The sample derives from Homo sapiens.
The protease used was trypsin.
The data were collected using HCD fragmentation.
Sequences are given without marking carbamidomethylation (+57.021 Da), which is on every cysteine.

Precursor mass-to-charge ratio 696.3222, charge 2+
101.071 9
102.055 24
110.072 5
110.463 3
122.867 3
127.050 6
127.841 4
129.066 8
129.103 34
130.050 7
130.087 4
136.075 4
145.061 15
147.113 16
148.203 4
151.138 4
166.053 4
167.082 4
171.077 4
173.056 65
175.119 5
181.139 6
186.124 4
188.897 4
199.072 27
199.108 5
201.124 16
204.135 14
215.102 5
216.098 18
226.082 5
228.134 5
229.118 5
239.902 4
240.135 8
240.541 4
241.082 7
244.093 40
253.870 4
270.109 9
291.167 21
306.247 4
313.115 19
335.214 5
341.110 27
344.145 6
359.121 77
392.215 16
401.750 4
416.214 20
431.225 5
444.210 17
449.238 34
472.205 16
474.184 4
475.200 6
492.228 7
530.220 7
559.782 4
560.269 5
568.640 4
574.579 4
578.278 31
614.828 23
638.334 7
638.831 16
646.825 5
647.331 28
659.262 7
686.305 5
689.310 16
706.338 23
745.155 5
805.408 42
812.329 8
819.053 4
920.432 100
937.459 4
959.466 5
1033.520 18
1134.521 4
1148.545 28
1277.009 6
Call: N(+0.98)GADIDVQEGTSGK
Posterior probability: 99%
Close rivals: none found
Molecular formula: C55H90N16O26
Intensity explained: 69%
Backbone bonds with an ion: 12 of 13
Protein: NF-kappa-B inhibitor epsilon (NFKBIE, O00221)
Protein's organism: Homo sapiens
Precursor neutral mass: 1390.630 Da
Order taken from the database: N1-G2
Assignments:
- y9, 920.432
- b4, 359.121
- b2, 173.056
- y8, 805.408
- b3, 244.093
- y5, 449.238
- y1-H2O, 129.103
- y6, 578.278
- y11, 1148.545
- b4-H2O, 341.110
- imm(E), 102.055
- y7, 706.338
- y3, 291.167
- y10, 1033.520
- a3, 216.098
- a5, 444.210
- int. DI-CO, 201.124
- y1, 147.113
- b5, 472.205
- y4, 392.215
- y7-NH3, 689.310
- a2, 145.061
- y2, 204.135
- imm(Q), 101.071
- int. GA, 129.066
- int. DID, 344.145
- b7, 686.305
- b3-H2O, 226.082
- int. DI, 229.118
- int. DV, 215.102
- y6-H2O, 560.269
- int. VQ, 228.134
- y5-H2O, 431.225
- y2-H2O, 186.124
- y1-NH3, 130.087